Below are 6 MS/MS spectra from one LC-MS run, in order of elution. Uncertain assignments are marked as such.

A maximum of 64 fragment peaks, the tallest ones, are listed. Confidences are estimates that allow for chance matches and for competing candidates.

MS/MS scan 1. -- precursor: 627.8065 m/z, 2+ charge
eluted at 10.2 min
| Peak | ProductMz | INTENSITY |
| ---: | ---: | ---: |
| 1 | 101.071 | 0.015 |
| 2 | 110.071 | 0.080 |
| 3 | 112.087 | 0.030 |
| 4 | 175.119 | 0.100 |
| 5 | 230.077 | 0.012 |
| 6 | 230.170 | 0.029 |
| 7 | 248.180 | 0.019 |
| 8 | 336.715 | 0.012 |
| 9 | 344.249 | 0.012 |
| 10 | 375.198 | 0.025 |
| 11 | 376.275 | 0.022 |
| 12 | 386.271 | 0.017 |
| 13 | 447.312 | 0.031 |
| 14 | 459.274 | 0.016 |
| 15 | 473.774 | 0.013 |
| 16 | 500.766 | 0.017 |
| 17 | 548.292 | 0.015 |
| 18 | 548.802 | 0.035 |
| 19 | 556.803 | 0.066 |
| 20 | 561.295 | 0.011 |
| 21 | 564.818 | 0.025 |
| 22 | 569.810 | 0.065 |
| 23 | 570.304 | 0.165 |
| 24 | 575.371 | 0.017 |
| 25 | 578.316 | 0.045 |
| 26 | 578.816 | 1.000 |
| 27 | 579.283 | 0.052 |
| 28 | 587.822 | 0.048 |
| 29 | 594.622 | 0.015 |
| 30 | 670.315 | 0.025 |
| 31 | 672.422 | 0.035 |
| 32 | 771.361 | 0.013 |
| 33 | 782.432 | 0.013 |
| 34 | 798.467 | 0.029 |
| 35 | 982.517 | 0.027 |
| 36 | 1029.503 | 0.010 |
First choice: [TMT6plex]-RT[Phospho]PSEAER 55%; alternatively [TMT6plex]-RTPS[Phospho]EAER 35%
Peak annotations for the leading candidate: {"imm. R-NH3": 112.087, "y1": 175.119, "tag ion": 230.170, "y3": 375.198, "b1": 386.271, "prec-H3PO4^2": 578.816, "y6-H2O": 670.315, "y7-H3PO4": 771.361, "b5-H3PO4": 782.432, "b7-H3PO4": 982.517}

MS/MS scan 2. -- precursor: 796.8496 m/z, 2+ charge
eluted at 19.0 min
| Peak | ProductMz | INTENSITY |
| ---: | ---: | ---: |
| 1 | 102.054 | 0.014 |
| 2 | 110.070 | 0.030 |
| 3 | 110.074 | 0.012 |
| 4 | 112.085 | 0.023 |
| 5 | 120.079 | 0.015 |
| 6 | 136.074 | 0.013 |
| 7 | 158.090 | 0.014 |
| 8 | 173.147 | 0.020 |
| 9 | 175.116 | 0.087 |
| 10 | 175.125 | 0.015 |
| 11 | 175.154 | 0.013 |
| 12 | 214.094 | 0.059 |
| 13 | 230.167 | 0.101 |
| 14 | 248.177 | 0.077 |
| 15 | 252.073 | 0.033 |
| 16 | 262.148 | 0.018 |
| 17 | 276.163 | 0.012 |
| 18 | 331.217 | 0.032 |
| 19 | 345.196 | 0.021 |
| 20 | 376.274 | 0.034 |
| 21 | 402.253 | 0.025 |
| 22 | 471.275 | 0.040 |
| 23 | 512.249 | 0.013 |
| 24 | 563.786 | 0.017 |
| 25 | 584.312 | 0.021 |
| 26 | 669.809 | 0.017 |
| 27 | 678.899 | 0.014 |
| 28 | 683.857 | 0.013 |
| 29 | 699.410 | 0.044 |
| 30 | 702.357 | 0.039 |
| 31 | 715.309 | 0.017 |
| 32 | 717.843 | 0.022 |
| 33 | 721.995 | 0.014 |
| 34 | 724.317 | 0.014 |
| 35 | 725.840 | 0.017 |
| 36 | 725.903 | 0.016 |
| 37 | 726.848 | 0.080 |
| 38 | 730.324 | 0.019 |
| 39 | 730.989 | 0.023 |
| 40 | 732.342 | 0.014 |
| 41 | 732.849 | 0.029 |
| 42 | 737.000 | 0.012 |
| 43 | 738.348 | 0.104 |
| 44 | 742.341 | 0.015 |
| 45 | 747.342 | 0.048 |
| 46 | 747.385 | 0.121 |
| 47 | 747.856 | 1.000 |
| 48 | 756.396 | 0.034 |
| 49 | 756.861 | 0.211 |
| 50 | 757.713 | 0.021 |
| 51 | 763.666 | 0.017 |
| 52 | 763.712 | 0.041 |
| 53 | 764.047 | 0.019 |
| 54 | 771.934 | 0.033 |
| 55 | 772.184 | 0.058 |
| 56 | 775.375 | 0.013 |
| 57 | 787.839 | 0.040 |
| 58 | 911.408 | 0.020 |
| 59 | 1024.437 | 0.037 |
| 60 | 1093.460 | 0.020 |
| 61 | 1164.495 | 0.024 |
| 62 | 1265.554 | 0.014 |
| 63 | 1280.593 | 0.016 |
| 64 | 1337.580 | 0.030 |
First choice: [TMT6plex]-TAS[Phospho]GGGDFGGAGSSR 90%
Peak annotations: {"imm. R-NH3": 112.085, "imm. F": 120.079, "y1-NH3": 158.090, "y1": 175.116, "tag ion": 230.167, "y2": 262.148, "b1": 331.217, "b2": 402.253, "b3-H3PO4": 471.275, "y8": 738.348, "prec-H3PO4^2": 747.856, "prec-H2O^2": 787.839, "y12": 1024.437, "y13-H3PO4": 1093.460, "y14-H3PO4": 1164.495}

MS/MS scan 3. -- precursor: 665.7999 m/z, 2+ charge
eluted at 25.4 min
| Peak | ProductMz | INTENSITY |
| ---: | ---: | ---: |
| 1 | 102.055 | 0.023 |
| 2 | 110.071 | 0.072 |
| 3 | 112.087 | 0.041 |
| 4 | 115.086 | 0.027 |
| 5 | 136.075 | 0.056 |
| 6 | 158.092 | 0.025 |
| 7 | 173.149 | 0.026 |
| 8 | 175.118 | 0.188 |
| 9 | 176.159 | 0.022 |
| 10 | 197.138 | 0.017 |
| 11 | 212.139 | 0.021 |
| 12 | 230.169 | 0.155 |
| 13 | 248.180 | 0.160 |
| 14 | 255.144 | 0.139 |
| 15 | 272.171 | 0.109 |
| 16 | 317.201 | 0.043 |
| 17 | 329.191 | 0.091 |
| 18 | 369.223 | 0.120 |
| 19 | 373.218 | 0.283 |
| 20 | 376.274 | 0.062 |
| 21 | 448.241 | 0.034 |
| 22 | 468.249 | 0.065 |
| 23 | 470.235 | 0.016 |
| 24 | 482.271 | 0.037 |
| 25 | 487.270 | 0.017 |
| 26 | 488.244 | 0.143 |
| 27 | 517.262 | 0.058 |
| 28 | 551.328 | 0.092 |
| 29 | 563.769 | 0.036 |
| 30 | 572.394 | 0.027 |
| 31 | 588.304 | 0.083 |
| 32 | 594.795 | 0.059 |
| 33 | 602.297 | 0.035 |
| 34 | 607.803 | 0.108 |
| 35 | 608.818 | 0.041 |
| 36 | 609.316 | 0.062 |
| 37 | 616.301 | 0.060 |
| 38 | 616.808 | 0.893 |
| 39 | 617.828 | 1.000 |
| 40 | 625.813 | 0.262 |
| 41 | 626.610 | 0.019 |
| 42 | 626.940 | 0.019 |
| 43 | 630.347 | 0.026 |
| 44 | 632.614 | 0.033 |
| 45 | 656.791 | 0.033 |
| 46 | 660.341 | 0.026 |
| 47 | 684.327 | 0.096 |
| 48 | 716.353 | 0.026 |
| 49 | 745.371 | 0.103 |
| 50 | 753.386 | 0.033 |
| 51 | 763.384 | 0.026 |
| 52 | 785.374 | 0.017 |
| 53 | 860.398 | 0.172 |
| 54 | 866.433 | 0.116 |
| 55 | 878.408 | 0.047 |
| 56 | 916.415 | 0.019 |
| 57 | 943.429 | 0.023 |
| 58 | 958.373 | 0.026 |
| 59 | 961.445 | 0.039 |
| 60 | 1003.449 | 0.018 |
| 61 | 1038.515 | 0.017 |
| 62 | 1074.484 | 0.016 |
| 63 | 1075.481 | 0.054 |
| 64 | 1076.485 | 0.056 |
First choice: [TMT6plex]-SMS[Phospho]IDDTPR 99%
Peak annotations: {"imm. R-NH3": 112.087, "y1-NH3": 158.092, "y1": 175.118, "tag ion": 230.169, "y2-NH3": 255.144, "y2": 272.171, "b1": 317.201, "y3": 373.218, "b2": 448.241, "y4-H2O": 470.235, "y4": 488.244, "b3-H3PO4": 517.262, "prec-H3PO4^2": 616.808, "b4-H3PO4": 630.347, "prec-H2O^2": 656.791, "y6": 716.353, "b5-H3PO4": 745.371, "y7-H3PO4": 785.374, "b6-H3PO4": 860.398, "y8-H3PO4": 916.415, "b6": 958.373, "b7-H3PO4": 961.445}

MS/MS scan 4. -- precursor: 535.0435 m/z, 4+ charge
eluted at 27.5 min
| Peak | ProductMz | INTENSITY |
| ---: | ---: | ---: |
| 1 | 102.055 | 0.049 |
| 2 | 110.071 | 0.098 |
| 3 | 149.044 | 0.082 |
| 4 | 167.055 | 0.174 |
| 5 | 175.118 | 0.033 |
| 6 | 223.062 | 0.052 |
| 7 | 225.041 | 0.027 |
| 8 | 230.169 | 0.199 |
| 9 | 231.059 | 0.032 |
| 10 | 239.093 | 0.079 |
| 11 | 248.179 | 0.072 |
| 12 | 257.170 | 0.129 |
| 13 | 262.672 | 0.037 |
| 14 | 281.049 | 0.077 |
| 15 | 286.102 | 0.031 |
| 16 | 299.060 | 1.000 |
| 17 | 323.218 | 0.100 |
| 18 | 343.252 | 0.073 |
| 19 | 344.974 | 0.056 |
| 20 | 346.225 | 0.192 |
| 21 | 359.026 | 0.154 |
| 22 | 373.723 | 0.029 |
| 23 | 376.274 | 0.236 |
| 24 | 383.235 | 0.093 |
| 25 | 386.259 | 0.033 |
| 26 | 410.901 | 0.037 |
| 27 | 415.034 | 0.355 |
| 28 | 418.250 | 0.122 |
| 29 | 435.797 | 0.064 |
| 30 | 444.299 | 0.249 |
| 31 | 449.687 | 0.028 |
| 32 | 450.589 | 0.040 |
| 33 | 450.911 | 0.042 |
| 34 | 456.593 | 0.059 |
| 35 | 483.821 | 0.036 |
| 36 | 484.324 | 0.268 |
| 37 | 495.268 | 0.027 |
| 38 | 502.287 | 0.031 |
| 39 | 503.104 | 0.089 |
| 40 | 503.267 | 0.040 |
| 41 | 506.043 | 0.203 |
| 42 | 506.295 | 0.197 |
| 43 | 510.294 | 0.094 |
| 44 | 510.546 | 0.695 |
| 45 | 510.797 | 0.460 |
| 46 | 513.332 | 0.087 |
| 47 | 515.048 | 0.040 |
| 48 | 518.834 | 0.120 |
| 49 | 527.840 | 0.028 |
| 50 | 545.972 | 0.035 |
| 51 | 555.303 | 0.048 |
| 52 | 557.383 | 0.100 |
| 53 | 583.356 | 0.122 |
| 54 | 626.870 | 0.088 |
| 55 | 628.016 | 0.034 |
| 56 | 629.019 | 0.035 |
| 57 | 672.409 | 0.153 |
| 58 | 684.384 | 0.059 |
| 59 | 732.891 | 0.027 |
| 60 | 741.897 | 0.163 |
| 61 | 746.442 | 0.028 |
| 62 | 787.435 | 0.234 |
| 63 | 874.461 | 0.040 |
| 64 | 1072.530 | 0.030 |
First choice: [TMT6plex]-LTIDDSES[Phospho]PK[TMT6plex]HK[TMT6plex] 98%
Peak annotations: {"imm. E": 102.055, "imm. H": 110.071, "tag ion": 230.169, "int(DD)": 231.059, "y2^2": 257.170, "y4^3": 323.218, "b1": 343.252, "y1": 376.274, "y3^2": 435.797, "b2": 444.299, "y7^3": 450.911, "y4^2": 484.324, "prec-H3PO4^4": 510.546, "prec-H3PO4^4+i": 510.797, "y2": 513.332, "y5-H3PO4^2": 518.834, "b3": 557.383, "y6-H3PO4^2": 583.356, "y7-H3PO4^2": 626.870, "b4": 672.409, "y8-H3PO4^2": 684.384, "y9-H3PO4^2": 741.897, "b5": 787.435, "b6": 874.461, "b8-H3PO4": 1072.530}

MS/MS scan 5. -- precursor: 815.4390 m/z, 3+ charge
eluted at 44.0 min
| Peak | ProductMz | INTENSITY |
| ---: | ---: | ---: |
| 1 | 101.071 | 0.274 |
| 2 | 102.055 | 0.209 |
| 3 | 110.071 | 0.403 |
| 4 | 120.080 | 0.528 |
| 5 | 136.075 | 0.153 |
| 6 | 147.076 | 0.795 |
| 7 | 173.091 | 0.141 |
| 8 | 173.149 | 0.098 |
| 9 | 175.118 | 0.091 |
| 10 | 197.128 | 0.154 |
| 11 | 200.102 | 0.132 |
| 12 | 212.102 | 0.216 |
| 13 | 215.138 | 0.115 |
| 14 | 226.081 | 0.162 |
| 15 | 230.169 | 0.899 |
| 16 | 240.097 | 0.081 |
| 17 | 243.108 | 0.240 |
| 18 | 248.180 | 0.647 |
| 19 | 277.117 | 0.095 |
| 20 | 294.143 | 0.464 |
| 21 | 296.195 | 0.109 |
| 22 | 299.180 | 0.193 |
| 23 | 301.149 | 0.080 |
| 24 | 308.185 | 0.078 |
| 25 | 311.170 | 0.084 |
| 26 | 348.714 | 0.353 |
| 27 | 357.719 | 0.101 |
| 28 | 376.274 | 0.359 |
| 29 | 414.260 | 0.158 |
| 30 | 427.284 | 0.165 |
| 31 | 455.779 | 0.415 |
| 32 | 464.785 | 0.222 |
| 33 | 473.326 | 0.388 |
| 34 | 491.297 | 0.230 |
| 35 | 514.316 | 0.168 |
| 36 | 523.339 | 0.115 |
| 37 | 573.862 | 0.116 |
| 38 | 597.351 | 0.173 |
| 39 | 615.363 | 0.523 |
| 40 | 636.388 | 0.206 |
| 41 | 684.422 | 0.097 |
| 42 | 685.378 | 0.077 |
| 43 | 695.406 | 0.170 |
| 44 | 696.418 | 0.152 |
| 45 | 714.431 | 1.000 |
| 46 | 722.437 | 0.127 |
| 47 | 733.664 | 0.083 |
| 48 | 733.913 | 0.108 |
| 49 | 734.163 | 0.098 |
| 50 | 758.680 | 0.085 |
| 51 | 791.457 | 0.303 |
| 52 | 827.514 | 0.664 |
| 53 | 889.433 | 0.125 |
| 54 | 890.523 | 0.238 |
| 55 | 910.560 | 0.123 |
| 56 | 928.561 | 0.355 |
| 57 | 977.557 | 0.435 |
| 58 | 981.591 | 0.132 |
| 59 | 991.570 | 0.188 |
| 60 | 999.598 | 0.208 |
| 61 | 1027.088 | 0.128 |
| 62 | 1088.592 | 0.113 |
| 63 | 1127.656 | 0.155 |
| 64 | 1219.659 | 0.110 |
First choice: [TMT6plex]-GNLTVLTAQNQSVS[Phospho]K[TMT6plex]AFQ 99%
Peak annotations: {"imm. Q": 101.071, "imm. F": 120.080, "y1": 147.076, "int(TA)": 173.091, "int(LT-H2O)": 197.128, "int(AQ)": 200.102, "int(LT)": 215.138, "tag ion": 230.169, "int(QN)": 243.108, "y2-NH3": 277.117, "y2": 294.143, "int(TAQ)": 301.149, "b3": 514.316, "b4-H2O": 597.351, "b4": 615.363, "b5-H2O": 696.418, "b5": 714.431, "y4": 722.437, "y5-H3PO4": 791.457, "b6": 827.514, "y5": 889.433, "y6-H3PO4": 890.523, "b7": 928.561, "y7-H3PO4": 977.557, "b8-H2O": 981.591, "b15-H3PO4^2": 991.570, "b8": 999.598, "b16-H3PO4^2": 1027.088, "b9": 1127.656, "y9-H3PO4": 1219.659}

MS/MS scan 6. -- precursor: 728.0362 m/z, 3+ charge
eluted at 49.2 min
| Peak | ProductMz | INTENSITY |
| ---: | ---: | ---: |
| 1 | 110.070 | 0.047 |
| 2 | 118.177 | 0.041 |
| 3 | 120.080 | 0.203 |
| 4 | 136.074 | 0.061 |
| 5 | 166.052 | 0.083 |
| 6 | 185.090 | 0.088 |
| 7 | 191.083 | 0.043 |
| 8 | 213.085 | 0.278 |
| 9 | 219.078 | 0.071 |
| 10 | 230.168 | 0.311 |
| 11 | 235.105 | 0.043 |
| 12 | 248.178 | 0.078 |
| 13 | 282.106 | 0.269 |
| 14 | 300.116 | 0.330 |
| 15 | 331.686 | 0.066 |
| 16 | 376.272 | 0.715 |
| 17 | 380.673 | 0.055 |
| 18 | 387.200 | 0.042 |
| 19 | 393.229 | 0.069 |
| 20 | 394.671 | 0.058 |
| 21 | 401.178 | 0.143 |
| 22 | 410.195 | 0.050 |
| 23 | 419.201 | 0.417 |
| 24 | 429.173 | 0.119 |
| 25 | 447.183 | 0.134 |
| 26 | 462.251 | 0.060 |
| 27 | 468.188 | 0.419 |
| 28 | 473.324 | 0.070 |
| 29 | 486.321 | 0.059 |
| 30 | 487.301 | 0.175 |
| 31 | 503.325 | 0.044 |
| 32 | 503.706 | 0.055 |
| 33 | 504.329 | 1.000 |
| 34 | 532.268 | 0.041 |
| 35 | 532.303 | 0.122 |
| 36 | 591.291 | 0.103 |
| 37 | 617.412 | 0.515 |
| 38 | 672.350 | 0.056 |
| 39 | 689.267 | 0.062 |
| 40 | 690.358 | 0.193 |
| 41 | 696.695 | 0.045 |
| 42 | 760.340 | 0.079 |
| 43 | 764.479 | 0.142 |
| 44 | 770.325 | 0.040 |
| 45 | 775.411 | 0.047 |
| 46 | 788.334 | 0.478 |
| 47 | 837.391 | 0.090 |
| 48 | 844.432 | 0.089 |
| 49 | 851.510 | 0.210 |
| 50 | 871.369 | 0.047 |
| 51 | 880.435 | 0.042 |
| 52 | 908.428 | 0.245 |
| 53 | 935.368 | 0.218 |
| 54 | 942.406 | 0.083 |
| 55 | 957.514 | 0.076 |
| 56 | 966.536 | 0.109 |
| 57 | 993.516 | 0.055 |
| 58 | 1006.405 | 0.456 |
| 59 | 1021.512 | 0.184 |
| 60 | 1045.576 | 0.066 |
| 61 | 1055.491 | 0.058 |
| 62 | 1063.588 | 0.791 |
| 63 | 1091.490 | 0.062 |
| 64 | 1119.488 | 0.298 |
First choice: [TMT6plex]-YS[Phospho]EVM[Oxidation]ALPDSFIQK[TMT6plex] 99%
Peak annotations: {"imm. F": 120.080, "imm. Y": 136.074, "int(PD-CO)": 185.090, "int(M[Oxidation]A-CO)": 191.083, "int(PD)": 213.085, "int(M[Oxidation]A)": 219.078, "tag ion": 230.168, "int(SF)": 235.105, "int(PDS-H2O)": 282.106, "int(PDS)": 300.116, "y1": 376.272, "b1": 393.229, "int(EVM[Oxidation]A)": 447.183, "b2-H3PO4": 462.251, "y2-H2O": 486.321, "y2-NH3": 487.301, "y2": 504.329, "y7^2": 532.303, "b3-H3PO4": 591.291, "y3": 617.412, "b3": 689.267, "b4-H3PO4": 690.358, "a4": 760.340, "y4": 764.479, "b4-H2O": 770.325, "b4": 788.334, "b5-H3PO4": 837.391, "y5": 851.510, "b5-CH4SO": 871.369, "b6-H3PO4": 908.428, "b5": 935.368, "b6-CH4SO": 942.406, "y6": 966.536, "b6": 1006.405, "b7-H3PO4": 1021.512, "y7-H2O": 1045.576, "b7-CH4SO": 1055.491, "y7": 1063.588, "a7": 1091.490, "b7": 1119.488}

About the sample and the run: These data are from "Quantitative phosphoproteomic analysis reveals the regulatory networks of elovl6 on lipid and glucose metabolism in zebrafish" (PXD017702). The specimen is from Danio rerio. Liver lysis in 8 M urea, trypsin digestion, TMT labelling and pooling, high-pH reverse-phase fractionation into 6 fractions, IMAC phosphopeptide enrichment; nanoLC (EASY-nLC 1000) Q Exactive Plus DDA, HCD. Sample conditions: material: liver; extract: IMAC phosphopeptide enrichment; tmt mix: wild type and elovl6 knockout livers. Enzyme used for proteolysis: trypsin. Which instrument and fragmentation? Q Exactive Plus and HCD.